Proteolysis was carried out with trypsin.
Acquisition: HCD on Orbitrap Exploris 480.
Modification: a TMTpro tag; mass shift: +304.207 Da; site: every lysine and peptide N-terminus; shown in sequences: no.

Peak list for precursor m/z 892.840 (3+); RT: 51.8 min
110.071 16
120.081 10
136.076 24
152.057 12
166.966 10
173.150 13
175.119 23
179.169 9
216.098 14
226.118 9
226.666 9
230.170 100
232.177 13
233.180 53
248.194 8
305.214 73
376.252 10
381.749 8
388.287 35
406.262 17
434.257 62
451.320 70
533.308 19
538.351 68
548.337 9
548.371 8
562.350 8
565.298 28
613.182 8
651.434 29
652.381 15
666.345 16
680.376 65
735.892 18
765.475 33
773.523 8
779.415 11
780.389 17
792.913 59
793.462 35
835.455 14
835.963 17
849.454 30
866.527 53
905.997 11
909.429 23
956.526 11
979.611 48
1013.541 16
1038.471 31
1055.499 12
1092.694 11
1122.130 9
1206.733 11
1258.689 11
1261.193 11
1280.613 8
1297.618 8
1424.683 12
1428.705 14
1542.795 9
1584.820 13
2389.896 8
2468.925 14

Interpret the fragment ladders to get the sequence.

The precursor m/z of 892.840 at charge 3+ translates to a neutral mass of 2675.498 Da.

The y series goes from the C-terminus, and its starting value is water plus a proton (19.018):
y1 451.320: +432.302 = K(+304.21)
y2 538.351: +87.031 = S
y3 651.434: +113.083 = L/I
y4 765.475: +114.041 = N
y5 866.527: +101.052 = T
y6 979.611: +113.084 = L/I
y7 1092.694: +113.083 = L/I
y8 1206.733: +114.039 = N
Final y -> MH+: 1469.77 = a stretch of undetermined residues

The b series is read from the N-terminus and starts from a proton (1.007):
b1 434.257: +433.250 = E with the terminal +304.21
b2 565.298: +131.041 = M
b3 666.345: +101.047 = T
b4 780.389: +114.044 = N
b5 909.429: +129.040 = E
b6 1038.471: +129.042 = E
b8 1584.820: +546.349 = tentatively K(+304.21) + N, order unknown

From b 1038.471, y 1206.733 and the neutral mass: 432.31 = K(+304.21)

Match: EMTNEEKNIITNLSK, calculated mass 2675.499 Da. These steps cannot tell L from I.

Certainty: very strong
Marked peaks: 216.098 = int. TN | 305.214 = intact tag | 406.262 = a(1)+ | 434.257 = b(1)+ | 451.320 = y(1)+ | 538.351 = y(2)+ | 562.350 = int. EK | 565.298 = b(2)+ | 651.434 = y(3)+ | 666.345 = b(3)+ | 735.892 = b(7)++ | 765.475 = y(4)+ | 773.523 = int. KNII | 780.389 = b(4)+ | 792.913 = b(8)++ | 849.454 = b(9)++ | 866.527 = y(5)+ | 905.997 = b(10)++ | 909.429 = b(5)+ | 956.526 = b(11)++ | 979.611 = y(6)+ | 1013.541 = b(12)++ | 1038.471 = b(6)+ | 1092.694 = y(7)+ | 1122.130 = y(14)++ | 1206.733 = y(8)+ | 1584.820 = b(8)+